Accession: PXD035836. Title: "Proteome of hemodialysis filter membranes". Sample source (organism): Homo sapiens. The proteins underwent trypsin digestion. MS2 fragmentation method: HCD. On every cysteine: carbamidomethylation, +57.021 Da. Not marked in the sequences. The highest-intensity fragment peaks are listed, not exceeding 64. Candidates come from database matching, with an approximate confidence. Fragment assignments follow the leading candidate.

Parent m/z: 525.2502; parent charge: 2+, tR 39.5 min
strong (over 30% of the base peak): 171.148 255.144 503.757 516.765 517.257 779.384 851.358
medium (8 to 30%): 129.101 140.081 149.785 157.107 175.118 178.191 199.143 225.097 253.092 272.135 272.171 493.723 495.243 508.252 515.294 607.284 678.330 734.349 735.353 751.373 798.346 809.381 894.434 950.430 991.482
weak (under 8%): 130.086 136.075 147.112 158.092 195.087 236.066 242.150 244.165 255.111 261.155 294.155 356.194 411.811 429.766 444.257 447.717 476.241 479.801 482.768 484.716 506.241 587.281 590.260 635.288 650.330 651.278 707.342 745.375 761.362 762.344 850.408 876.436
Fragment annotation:
147.11 y1
261.16 y2
506.24 y4
635.29 y5
851.36 y7
950.43 y8
199.14 b2
129.10 y1-H2O
130.09 y1-NH3
171.15 a2
Suggested sequence: VVSEENMNK 85%; alternatively something unlisted 15%
PTMs: none
Molecular formula: C42H72N12O17S
Calculated mass: 1048.4859 Da
Precursor mass error: -0.1 ppm
Share of listed intensity explained: 16%
Protein's organism: Homo sapiens
Measured neutral mass: 1048.486 Da
Order taken from the database: S3-E4, N6-M7